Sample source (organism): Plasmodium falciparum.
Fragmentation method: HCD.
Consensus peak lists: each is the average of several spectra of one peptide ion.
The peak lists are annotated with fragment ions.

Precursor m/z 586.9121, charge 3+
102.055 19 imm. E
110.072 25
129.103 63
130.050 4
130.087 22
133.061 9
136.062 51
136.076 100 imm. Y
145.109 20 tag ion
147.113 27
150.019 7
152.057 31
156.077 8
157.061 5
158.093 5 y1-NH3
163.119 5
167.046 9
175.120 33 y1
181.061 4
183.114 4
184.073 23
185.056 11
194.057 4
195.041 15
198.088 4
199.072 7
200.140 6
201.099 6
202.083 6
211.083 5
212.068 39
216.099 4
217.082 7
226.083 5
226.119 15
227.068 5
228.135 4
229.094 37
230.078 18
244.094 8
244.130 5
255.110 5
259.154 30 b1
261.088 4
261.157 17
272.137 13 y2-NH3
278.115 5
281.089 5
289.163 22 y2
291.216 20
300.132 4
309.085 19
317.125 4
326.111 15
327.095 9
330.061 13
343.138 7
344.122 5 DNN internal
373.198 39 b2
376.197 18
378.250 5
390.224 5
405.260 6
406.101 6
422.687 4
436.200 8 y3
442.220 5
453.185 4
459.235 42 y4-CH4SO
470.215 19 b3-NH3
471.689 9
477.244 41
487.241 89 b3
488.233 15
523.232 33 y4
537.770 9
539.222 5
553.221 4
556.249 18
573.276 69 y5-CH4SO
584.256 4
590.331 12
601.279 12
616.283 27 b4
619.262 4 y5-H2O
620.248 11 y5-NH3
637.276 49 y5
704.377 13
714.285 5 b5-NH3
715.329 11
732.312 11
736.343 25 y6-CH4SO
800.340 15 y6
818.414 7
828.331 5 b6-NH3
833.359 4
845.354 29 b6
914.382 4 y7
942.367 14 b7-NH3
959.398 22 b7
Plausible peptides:
1. (+144.10)-NNNEDNNYNSM(+15.99)NR - 99%
Modifications: an iTRAQ 4-plex tag on the N-terminus and oxidation on M11 | Chemical formula: C64[13C]3H103N24[15N]O29S | Calculated mass: 1757.7145 Da | Share of listed intensity explained: 47% | Backbone bonds with an ion: 11 of 12 | Order taken from the database: D5-N6